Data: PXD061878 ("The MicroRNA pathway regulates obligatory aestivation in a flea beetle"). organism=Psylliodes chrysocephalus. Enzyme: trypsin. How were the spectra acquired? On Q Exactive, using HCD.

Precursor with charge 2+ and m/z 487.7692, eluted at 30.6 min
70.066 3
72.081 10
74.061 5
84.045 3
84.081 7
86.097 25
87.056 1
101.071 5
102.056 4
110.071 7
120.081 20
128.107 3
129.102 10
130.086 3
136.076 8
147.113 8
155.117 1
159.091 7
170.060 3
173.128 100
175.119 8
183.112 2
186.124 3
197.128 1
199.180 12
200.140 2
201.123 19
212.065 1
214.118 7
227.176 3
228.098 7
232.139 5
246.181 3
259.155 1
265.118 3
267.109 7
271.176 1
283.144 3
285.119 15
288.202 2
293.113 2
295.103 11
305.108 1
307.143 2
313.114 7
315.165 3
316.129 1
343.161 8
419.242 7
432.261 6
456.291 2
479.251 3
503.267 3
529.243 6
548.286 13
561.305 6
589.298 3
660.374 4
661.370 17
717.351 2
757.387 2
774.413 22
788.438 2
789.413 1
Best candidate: TVNVEWVK [99%]
Theoretical neutral mass: 973.5233 Da
Cleavages seen: 6 of 7
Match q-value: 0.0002
Organism: Psylliodes chrysocephalus
Measured neutral mass: 973.524 Da
Residues whose order the peaks leave open: T1-V2
Interpreted peaks: 147.113 -> y1+; 246.181 -> y2+; 432.261 -> y3+; 561.305 -> y4+; 660.374 -> y5+; 774.413 -> y6+; 201.123 -> b2+; 315.165 -> b3+; 129.102 -> y1-H2O+; 130.086 -> y1-NH3+; 757.387 -> y6-NH3+; 183.112 -> b2-H2O+; 74.061 -> a1+; 173.128 -> a2+; 479.251 -> p-NH3++; 186.124 -> internal-VN-CO; 214.118 -> internal-VN; 316.129 -> internal-EW; 343.161 -> internal-NVE; 529.243 -> internal-NVEW; 72.081 -> immonium V; 84.045 -> immonium E-H2O; 84.081 -> immonium K-NH3; 87.056 -> immonium N; 102.056 -> immonium E; 159.091 -> immonium W